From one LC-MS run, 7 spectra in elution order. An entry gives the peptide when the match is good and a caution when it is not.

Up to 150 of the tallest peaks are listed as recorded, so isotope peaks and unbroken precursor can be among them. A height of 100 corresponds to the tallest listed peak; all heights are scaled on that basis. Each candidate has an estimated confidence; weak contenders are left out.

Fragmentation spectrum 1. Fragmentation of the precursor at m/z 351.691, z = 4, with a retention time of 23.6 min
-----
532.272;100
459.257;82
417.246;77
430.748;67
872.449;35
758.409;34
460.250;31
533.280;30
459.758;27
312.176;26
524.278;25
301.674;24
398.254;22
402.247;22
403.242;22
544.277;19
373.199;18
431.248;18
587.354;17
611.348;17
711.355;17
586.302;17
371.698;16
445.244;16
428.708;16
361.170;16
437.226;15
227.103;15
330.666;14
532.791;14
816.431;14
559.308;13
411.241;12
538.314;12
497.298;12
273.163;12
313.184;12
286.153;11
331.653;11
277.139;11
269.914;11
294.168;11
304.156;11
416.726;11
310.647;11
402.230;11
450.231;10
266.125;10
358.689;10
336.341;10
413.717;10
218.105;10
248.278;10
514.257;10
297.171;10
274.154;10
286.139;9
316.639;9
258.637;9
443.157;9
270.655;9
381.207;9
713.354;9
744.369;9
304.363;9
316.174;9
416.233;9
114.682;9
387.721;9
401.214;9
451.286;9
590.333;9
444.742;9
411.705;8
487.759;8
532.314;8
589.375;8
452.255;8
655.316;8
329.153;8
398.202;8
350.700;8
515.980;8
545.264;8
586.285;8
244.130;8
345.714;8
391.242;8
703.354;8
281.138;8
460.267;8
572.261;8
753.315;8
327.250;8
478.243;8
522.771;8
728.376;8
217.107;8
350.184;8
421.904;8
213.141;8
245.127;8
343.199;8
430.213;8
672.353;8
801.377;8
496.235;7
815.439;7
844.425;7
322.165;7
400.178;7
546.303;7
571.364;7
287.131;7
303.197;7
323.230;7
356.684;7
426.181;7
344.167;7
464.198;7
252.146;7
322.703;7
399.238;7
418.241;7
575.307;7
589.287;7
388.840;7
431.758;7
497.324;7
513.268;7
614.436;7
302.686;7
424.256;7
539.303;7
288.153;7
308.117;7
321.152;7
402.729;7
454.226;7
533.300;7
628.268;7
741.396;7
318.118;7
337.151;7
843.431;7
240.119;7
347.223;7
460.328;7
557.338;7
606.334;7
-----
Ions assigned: nothing assigned
Assignment: not identified
Precursor neutral mass: 1402.735 Da

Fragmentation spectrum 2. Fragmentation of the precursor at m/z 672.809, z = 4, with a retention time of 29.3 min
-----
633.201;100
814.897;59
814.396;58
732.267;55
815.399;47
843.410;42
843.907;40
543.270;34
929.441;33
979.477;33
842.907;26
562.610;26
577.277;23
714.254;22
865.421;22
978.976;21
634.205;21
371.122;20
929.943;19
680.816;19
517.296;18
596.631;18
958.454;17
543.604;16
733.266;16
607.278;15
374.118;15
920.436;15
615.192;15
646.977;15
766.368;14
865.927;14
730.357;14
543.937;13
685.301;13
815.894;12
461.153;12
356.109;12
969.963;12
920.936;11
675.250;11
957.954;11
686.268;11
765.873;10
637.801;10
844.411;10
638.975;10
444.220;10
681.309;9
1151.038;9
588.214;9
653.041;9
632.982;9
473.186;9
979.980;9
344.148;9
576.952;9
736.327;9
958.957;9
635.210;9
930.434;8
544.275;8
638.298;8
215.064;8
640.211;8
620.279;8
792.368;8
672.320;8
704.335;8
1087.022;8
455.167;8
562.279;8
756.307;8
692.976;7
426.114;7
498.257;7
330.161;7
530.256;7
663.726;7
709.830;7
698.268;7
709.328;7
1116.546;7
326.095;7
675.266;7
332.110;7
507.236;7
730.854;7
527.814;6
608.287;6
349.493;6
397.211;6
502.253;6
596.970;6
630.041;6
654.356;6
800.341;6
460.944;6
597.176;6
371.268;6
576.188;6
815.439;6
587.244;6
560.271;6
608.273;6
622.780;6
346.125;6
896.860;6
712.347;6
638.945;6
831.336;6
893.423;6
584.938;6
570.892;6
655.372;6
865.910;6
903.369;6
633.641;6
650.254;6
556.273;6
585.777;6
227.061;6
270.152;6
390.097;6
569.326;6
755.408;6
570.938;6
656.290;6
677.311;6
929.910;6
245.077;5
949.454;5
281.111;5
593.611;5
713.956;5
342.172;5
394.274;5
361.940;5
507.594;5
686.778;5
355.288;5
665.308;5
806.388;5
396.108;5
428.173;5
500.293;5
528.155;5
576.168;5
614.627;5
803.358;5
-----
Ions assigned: 517.296 [y4], 654.356 [y5 +H], 755.408 [y6 +T], 680.816 [y11++], 730.357 [y12++ +V], 765.873 [y13++ +A], 814.396 [y14++ +P], 543.270 [y14+++], 576.952 [y15+++ +T], 929.441 [y16++ +E], 978.976 [y17++ +V], 633.201 [b5], 732.267 [b6 +V], 831.336 [b7 +V], 502.253 [y8-H2O++], 920.436 [y16-H2O++], 969.963 [y17-H2O++], 371.122 [b3-H2O], 615.192 [b5-H2O], 714.254 [b6-H2O], 344.148 [int EDV], 346.125 [int SEE], 356.109 [int EED-H2O], 374.118 [int EED], 461.153 [int SEED], 473.186 [int EEDV], 543.604 [y14+++ isotope], 543.937 [y14+++ 2nd isotope], 544.275 [y14+++ 3rd isotope], 634.205 [b5 isotope], 635.210 [b5 2nd isotope], 730.854 [y12++ isotope], 733.266 [b6 isotope], 766.368 [y13++ isotope], 814.897 [y14++ isotope], 815.399 [y14++ 2nd isotope], 815.894 [y14++ 3rd isotope], 920.936 [y16-H2O++ isotope], 929.943 [y16++ isotope], 979.477 [y17++ isotope], 979.980 [y17++ 2nd isotope]
Assignment: [+57.0215]-DSEEDVVETPAVSHDEHTHQEIK, 30% or DSEED[+57.0215]VVETPAVSHDEHTHQEIK, 20% or D[+57.0215]SEEDVVETPAVSHDEHTHQEIK, 10% or DSE[+57.0215]EDVVETPAVSHDEHTHQEIK, 5%
Precursor neutral mass: 2687.207 Da

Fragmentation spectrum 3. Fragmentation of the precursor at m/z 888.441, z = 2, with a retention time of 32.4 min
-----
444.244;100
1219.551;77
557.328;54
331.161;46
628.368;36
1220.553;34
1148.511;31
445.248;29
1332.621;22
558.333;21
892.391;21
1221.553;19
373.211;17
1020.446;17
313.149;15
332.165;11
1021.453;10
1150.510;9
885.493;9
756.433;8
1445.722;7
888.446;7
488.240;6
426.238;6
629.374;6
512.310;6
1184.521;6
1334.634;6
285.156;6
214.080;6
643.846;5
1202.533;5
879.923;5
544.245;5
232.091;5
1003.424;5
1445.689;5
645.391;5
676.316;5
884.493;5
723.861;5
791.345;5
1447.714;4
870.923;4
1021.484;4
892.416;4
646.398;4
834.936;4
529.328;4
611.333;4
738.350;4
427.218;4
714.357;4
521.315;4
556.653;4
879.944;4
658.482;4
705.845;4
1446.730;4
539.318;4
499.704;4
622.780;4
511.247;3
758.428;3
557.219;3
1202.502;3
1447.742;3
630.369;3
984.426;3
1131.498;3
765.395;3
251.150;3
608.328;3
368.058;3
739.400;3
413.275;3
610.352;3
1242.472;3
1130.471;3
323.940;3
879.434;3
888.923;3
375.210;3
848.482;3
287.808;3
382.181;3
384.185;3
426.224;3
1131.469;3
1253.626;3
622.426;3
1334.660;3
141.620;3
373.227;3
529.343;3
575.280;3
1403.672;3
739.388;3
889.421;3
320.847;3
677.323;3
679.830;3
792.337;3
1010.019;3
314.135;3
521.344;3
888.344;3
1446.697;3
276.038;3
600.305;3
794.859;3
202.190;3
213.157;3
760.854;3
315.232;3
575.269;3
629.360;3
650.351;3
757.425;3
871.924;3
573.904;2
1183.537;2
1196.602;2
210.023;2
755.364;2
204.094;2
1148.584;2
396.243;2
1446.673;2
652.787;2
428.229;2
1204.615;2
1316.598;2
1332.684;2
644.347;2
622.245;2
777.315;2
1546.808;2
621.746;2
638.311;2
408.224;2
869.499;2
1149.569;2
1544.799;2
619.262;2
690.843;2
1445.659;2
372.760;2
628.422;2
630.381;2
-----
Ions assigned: 373.211 [y3 +PEK], 488.240 [y4 +D], 575.269 [y5 +S], 676.316 [y6 +T], 791.345 [y7 +D], 892.391 [y8 +T], 1020.446 [y9 +Q], 1148.511 [y10 +Q], 1219.551 [y11 +A], 1332.621 [y12 +I], 1445.722 [y13 +L], 1544.799 [y14 +V], 232.091 [b2 +[+57.0215]-SS], 331.161 [b3 +V], 444.244 [b4 +L], 557.328 [b5 +I], 628.368 [b6 +A], 756.433 [b7 +Q], 884.493 [b8 +Q], 1403.672 [b13], 1003.424 [y9-NH3], 1131.498 [y10-NH3], 1202.502 [y11-NH3], 714.357 [y13-H2O++], 214.080 [b2-H2O], 313.149 [b3-H2O], 426.238 [b4-H2O], 539.318 [b5-H2O], 610.352 [b6-H2O], 739.400 [b7-NH3], 204.094 [a2], 879.434 [parent-H2O++], 879.923 [parent-NH3++], 413.275 [int SVLI], 332.165 [b3 isotope], 445.248 [b4 isotope], 558.333 [b5 isotope], 629.374 [b6 isotope], 630.381 [b6 2nd isotope], 677.323 [y6 isotope], 1021.453 [y9 isotope], 1220.553 [y11 isotope], 1221.553 [y11 2nd isotope], 1446.730 [y13 isotope], 1447.742 [y13 2nd isotope]
Assignment: [+57.0215]-SSVLIAQQTDTSDPEK, 70%
Precursor neutral mass: 1774.867 Da

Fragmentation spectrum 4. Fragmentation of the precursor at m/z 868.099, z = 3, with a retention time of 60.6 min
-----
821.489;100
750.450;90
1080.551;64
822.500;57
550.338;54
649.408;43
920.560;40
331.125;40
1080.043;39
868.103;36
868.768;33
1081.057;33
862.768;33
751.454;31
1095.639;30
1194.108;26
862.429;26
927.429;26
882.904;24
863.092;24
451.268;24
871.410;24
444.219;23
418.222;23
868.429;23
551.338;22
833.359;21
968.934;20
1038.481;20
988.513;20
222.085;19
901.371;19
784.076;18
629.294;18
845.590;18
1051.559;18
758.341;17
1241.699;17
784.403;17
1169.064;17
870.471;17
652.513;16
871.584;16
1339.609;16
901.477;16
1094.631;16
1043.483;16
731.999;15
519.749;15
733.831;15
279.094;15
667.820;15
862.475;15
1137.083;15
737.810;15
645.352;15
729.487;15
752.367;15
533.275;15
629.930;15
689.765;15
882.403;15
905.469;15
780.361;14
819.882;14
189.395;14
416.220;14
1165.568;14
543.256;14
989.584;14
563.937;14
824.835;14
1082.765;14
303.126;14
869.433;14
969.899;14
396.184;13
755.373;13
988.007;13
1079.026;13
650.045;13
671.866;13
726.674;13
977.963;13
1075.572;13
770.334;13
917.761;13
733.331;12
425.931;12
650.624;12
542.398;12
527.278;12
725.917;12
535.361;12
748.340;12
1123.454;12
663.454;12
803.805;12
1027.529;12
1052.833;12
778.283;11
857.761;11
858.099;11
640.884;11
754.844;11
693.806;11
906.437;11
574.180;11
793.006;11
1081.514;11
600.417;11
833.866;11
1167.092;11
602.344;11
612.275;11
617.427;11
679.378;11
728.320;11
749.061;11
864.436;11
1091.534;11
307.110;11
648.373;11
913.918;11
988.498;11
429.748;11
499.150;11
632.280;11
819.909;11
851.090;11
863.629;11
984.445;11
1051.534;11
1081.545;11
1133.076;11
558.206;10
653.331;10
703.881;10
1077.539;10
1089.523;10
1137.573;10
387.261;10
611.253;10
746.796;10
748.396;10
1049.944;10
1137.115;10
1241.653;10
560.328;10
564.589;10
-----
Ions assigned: 451.268 [y3 +YLR], 550.338 [y4 +V], 649.408 [y5 +V], 750.450 [y6 +T], 821.489 [y7 +A], 920.560 [y8 +V], 1094.631 [y10 +SS], 1241.699 [y11 +F], 901.477 [y15++], 1051.534 [y18++ +QGD], 1080.043 [y19++ +G], 331.125 [b3 +SEN], 444.219 [b4 +L], 629.294 [b6 +GQ], 754.844 [b13++], 989.584 [y9-H2O], 612.275 [b6-NH3], 833.359 [b15-NH3++], 882.403 [b16-H2O++], 882.904 [b16-NH3++], 968.934 [b18-NH3++], 303.126 [a3], 862.429 [parent-NH3+++], 868.103 [parent+++], 551.338 [y4 isotope], 751.454 [y6 isotope], 833.866 [b15-NH3++ isotope], 862.768 [parent-NH3+++ isotope], 1080.551 [y19++ isotope], 1081.057 [y19++ 2nd isotope]
Assignment: SENLGQGDKPD[+57.0215]YFSSVATVVYLR, 50% or SENLGQGDK[+57.0215]PDYFSSVATVVYLR, 15% or SENLGQGD[+57.0215]KPDYFSSVATVVYLR, 10%
Precursor neutral mass: 2601.275 Da

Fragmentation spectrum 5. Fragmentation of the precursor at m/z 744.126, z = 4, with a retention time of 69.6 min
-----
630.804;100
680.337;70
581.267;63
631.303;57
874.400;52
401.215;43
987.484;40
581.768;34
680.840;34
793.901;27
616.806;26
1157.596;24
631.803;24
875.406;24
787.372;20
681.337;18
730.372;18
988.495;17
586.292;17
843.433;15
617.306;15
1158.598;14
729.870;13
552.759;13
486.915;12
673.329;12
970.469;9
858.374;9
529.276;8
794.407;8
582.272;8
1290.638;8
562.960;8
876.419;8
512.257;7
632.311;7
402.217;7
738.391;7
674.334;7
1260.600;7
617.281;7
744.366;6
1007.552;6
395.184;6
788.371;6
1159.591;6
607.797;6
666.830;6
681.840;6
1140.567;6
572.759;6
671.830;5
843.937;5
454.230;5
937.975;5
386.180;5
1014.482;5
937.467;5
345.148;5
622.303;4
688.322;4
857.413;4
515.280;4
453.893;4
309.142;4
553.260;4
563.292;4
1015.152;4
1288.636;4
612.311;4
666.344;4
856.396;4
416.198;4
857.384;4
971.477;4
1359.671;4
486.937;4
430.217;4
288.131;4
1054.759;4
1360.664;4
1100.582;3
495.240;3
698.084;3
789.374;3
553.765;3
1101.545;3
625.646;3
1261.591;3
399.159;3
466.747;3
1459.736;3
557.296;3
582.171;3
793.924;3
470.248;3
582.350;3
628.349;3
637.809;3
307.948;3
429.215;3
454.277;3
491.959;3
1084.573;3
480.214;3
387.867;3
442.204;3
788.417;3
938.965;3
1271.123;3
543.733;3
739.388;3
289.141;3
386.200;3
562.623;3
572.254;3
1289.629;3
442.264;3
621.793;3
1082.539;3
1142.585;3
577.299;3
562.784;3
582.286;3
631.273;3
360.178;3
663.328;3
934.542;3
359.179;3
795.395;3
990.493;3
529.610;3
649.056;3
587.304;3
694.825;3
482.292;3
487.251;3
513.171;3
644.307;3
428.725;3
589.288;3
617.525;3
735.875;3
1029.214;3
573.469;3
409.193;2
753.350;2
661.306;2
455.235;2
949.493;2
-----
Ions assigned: 401.215 [y3 +PER], 529.276 [y4 +Q], 586.292 [y5 +G], 673.329 [y6 +S], 787.372 [y7 +N], 874.400 [y8 +S], 987.484 [y9 +L], 1100.582 [y10 +L], 1157.596 [y11 +G], 1288.636 [y12 +M], 480.214 [b4], 617.281 [b5 +H], 309.142 [b5++], 688.322 [b6 +A], 395.184 [b7++ +T], 495.240 [b9++ +LS], 552.759 [b10++ +D], 581.267 [b11++ +G], 1260.600 [b12 +V], 630.804 [b12++], 1359.671 [b13 +V], 680.337 [b13++], 453.893 [b13+++], 729.870 [b14++ +V], 486.915 [b14+++], 793.901 [b15++ +Q], 843.433 [b16++ +V], 562.623 [b16+++], 937.467 [b18++ +MG], 512.257 [y4-NH3], 856.396 [y8-H2O], 857.384 [y8-NH3], 970.469 [y9-NH3], 1140.567 [y11-NH3], 1084.573 [y21-NH3++], 386.180 [b7-H2O++], 572.254 [b11-H2O++], 621.793 [b12-H2O++], 1142.585 [b22-NH3++], 589.288 [a5], 416.198 [int QVMG], 402.217 [y3 isotope], 454.230 [b13+++ isotope], 487.251 [b14+++ isotope], 553.260 [b10++ isotope], 553.765 [b10++ 2nd isotope], 581.768 [b11++ isotope], 582.272 [b11++ 2nd isotope], 631.303 [b12++ isotope], 631.803 [b12++ 2nd isotope], 632.311 [b12++ 3rd isotope], 674.334 [y6 isotope], 680.840 [b13++ isotope], 681.337 [b13++ 2nd isotope], 681.840 [b13++ 3rd isotope], 730.372 [b14++ isotope], 788.371 [y7 isotope], 789.374 [y7 2nd isotope], 794.407 [b15++ isotope], 843.937 [b16++ isotope], 875.406 [y8 isotope], 937.975 [b18++ isotope], 971.477 [y9-NH3 isotope], 988.495 [y9 isotope], 1158.598 [y11 isotope], 1289.629 [y12 isotope], 1360.664 [b13 isotope]
Assignment: [+57.0215]-HVDAHATLSDGVVVQVMGLLSNSGQPER, 45% or H[+57.0215]VDAHATLSDGVVVQVMGLLSNSGQPER, 15% or HVDAH[+57.0215]ATLSDGVVVQVMGLLSNSGQPER, 5%
Precursor neutral mass: 2972.475 Da

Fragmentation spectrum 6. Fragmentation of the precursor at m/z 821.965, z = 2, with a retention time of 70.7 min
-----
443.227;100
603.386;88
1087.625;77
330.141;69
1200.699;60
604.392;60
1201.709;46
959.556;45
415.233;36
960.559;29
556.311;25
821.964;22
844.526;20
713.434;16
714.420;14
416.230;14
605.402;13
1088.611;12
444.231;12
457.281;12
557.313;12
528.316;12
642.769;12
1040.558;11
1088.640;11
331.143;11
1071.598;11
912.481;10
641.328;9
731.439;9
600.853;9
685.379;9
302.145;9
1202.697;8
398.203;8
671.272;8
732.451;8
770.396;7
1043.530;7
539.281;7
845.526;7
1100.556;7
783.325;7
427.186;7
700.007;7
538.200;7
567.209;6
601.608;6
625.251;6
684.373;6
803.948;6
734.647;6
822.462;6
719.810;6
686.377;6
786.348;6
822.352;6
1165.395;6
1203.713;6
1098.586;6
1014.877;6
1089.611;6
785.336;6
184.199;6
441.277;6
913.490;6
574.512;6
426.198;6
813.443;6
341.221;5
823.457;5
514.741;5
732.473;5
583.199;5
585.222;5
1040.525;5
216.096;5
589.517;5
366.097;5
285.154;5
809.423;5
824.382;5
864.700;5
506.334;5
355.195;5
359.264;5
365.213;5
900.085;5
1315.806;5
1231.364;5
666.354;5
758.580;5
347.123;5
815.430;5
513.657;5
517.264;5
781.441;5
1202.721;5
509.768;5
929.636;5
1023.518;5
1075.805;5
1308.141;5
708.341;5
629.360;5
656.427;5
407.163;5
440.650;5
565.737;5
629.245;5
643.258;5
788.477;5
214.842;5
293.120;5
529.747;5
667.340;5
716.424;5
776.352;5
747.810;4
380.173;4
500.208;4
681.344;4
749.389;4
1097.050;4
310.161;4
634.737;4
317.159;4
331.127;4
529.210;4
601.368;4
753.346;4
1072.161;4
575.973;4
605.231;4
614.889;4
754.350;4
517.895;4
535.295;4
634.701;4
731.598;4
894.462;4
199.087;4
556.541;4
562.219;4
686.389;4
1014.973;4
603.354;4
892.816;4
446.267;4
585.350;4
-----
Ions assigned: 359.264 [y3 +LVK], 506.334 [y4 +F], 603.386 [y5 +P], 731.439 [y6 +Q], 844.526 [y7 +L], 959.556 [y8 +D], 1087.625 [y9 +Q], 1200.699 [y10 +L], 600.853 [y10++], 714.420 [y12++ +NI], 216.096 [b2 +[+57.0215]-TG], 330.141 [b3 +N], 443.227 [b4 +I], 556.311 [b5 +L], 684.373 [b6 +Q], 912.481 [b8 +DL], 1040.525 [b9 +Q], 535.295 [y9-H2O++], 426.198 [b4-NH3], 539.281 [b5-NH3], 666.354 [b6-H2O], 667.340 [b6-NH3], 894.462 [b8-H2O], 1023.518 [b9-NH3], 302.145 [a3], 415.233 [a4], 528.316 [a5], 813.443 [parent-NH3++], 821.964 [parent++], 285.154 [int GNI], 341.221 [int NIL], 457.281 [int PFLV], 331.143 [b3 isotope], 444.231 [b4 isotope], 557.313 [b5 isotope], 604.392 [y5 isotope], 822.462 [parent++ isotope], 845.526 [y7 isotope], 913.490 [b8 isotope], 960.559 [y8 isotope], 1201.709 [y10 isotope], 1202.721 [y10 2nd isotope]
Assignment: [+57.0215]-TGNILQDLQPFLVK, 45%
Precursor neutral mass: 1641.915 Da

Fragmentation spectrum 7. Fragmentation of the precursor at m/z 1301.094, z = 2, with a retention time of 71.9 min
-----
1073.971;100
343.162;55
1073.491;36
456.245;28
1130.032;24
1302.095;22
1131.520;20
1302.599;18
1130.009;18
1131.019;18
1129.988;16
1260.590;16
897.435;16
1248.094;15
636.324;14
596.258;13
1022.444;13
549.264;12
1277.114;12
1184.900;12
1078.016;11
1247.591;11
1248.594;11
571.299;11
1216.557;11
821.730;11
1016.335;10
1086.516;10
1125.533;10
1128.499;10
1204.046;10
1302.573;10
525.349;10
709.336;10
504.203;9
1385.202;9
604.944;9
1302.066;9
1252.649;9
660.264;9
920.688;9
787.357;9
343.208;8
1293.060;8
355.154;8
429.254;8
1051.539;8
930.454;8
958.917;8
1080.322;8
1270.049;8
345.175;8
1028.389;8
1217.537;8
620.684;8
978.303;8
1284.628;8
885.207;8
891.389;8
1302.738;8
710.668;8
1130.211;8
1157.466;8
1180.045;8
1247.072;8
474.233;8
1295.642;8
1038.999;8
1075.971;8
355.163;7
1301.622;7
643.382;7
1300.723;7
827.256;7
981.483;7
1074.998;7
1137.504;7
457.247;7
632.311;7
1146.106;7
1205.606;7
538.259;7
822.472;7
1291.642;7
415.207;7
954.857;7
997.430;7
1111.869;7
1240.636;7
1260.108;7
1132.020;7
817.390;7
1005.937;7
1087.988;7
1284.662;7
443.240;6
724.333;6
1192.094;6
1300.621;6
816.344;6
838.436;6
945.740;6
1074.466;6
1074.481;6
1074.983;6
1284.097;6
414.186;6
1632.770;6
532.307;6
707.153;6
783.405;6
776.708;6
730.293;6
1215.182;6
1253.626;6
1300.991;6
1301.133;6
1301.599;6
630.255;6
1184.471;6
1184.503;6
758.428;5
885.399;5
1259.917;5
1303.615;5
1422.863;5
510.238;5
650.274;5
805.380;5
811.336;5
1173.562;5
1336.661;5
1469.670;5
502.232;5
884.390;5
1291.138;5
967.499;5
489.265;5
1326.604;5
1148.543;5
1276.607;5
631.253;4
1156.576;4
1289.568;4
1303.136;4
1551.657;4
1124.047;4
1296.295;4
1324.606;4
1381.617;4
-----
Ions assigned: 489.265 [y4], 783.405 [y6 +FF], 1173.562 [y9 +FNE], 1073.491 [y18++], 1130.009 [y19++ +L], 343.162 [b3 +[+57.0215]-DAV], 456.245 [b4 +L], 897.435 [b8], 709.336 [y11-H2O++], 457.247 [b4 isotope]
Assignment: [+57.0215]-DAVLPEQSPGDFDFNEFFNLDK, 35%
Precursor neutral mass: 2600.173 Da

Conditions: Sample source (organism): Homo sapiens. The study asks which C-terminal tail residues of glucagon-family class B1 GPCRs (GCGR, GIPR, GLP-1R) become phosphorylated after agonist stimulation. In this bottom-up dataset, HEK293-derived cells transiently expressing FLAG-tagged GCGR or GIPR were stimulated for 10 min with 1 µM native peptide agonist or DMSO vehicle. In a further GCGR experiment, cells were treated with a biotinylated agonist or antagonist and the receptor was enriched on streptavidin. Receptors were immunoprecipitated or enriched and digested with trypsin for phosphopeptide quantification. Recorded for this sample: strain: FreeStyle 293-F; material: cells; treatment: biotinylated GCGR antagonist; dose: 1 µM; time: 10 min. The sample was digested using trypsin.